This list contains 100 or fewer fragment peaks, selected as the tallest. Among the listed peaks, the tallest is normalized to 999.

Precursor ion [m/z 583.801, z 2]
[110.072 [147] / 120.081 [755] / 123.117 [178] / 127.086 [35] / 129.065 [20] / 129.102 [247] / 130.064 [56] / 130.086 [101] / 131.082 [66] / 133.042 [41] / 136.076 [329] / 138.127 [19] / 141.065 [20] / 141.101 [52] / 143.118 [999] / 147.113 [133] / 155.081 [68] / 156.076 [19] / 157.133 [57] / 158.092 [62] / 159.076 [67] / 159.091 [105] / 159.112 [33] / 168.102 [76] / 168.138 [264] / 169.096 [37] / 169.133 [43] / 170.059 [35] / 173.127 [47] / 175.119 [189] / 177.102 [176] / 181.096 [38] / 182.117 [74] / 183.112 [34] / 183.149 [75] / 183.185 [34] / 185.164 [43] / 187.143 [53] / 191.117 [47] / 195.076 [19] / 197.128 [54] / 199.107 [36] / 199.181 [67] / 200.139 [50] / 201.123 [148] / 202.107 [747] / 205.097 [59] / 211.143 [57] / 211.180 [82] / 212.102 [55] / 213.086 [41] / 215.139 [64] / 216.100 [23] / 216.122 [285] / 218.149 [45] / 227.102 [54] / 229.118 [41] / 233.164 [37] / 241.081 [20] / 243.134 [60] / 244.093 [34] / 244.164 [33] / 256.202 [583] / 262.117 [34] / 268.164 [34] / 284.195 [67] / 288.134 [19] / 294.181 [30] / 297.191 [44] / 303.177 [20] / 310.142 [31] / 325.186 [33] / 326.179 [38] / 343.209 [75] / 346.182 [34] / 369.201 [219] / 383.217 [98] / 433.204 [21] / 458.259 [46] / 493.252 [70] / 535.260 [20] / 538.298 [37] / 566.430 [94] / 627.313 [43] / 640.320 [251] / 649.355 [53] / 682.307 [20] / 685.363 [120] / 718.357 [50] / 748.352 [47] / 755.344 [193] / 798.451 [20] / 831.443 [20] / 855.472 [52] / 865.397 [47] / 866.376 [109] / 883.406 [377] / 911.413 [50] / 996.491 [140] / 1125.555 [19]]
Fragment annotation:
imm F 120.08
a1 143.12
y1-17 158.09
y1 175.12
a2 256.20
b2 284.20
y3 346.18
y7-18^2+ 433.20
y4 493.25
y5 640.32
y6 755.34
y7-18 865.40
y7-17 866.38
y7 883.41
y8 996.49
Suggested sequence: [Carbamidomethyl]-LLQDFFNGR
Est. probability: 0.80
Precursor neutral mass: 1165.587 Da

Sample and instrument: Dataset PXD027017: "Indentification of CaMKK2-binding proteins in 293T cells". Taxon: Homo sapiens. Sample conditions: strain: HEK293T; material: cells; genotype: overexpression of Flag-CaMKK2; treatment: pull-down with bait Flag-CaMKK2; extract: anti-Flag immunoprecipitate. The digest was prepared with trypsin. Data were collected with HCD fragmentation on Q Exactive.